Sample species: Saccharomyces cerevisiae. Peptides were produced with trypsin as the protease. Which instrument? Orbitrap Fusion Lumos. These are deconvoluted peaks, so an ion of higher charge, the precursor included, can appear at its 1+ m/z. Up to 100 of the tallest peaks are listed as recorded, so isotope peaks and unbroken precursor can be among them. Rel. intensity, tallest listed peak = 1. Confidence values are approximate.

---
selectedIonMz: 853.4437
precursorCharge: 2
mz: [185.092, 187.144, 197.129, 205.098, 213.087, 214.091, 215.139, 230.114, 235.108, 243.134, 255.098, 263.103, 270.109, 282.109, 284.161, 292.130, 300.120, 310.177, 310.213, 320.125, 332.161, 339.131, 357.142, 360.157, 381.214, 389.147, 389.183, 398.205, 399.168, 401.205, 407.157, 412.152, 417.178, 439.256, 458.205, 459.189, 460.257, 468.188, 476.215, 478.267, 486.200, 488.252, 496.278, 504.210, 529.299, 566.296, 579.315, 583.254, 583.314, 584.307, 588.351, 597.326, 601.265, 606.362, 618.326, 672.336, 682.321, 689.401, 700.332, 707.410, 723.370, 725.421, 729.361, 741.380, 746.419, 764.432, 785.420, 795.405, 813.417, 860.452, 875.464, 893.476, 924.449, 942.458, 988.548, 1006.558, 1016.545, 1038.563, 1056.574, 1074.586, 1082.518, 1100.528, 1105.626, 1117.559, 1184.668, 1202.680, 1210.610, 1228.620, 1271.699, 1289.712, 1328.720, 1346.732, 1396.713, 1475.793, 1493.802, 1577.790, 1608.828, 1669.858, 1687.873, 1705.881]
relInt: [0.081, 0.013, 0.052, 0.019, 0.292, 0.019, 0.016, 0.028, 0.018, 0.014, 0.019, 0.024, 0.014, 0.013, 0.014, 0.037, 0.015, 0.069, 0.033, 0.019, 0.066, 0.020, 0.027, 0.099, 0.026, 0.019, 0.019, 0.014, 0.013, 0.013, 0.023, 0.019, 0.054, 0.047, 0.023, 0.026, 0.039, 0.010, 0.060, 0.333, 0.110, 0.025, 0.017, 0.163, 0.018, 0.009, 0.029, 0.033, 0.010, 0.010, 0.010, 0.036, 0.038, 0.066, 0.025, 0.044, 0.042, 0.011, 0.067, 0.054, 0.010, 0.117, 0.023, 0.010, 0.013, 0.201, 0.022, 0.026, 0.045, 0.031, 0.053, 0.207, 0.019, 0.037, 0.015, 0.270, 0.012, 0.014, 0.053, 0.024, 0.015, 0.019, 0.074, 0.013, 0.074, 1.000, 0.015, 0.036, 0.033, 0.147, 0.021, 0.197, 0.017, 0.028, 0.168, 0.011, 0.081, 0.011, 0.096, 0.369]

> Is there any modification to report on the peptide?
No, there is none to report.

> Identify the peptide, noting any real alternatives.
PDFGSPVIEGTKPAYK
Conf.: high

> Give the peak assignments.
185.092 a2, 197.129 int(PV), 205.098 int(FG), 213.087 b2, 214.091 b2 M+1, 215.139 int(IE-CO), 235.108 int(AY), 243.134 int(IE), 263.103 int(DF), 284.161 int(SPV), 292.130 int(FGS), 310.177 y2, 310.213 int(PVI), 320.125 int(DFG), 332.161 a3, 360.157 b3, 381.214 y3, 389.183 a4, 399.168 b4-H2O, 401.205 int(IEGT), 407.157 int(DFGS), 417.178 b4, 439.256 int(PVIE), 460.257 y4-H2O, 476.215 a5, 478.267 y4, 486.200 b5-H2O, 496.278 int(PVIEG), 504.210 b5, 583.254 b6-H2O, 597.326 int(PVIEGT), 601.265 b6, 606.362 y5, 672.336 a7, 682.321 b7-H2O, 689.401 y6-H2O, 700.332 b7, 707.410 y6, 746.419 y7-H2O, 764.432 y7, 785.420 a8, 795.405 b8-H2O, 813.417 b8, 875.464 y8-H2O, 893.476 y8, 924.449 b9-H2O, 942.458 b9, 988.548 y9-H2O, 1006.558 y9, 1082.518 b11-H2O, 1100.528 b11, 1105.626 y10, 1184.668 y11-H2O, 1202.680 y11, 1210.610 b12-H2O, 1228.620 b12, 1271.699 y12-H2O, 1289.712 y12, 1328.720 y13-H2O, 1346.732 y13, 1396.713 b14, 1475.793 y14-H2O, 1493.802 y14, 1608.828 y15, 1705.881 precursor

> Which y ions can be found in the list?
y2, y3, y4, y5, y6, y7, y8, y9, y10, y11, y12, y13, y14 and y15.

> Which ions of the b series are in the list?
b2, b3, b4, b5, b6, b7, b8, b9, b11, b12 and b14.

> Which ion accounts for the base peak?
The identity of the m/z 1202.680 peak is y11: the last 11 residues (PVIEGTKPAYK), charge 1+.

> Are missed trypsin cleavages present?
No, none.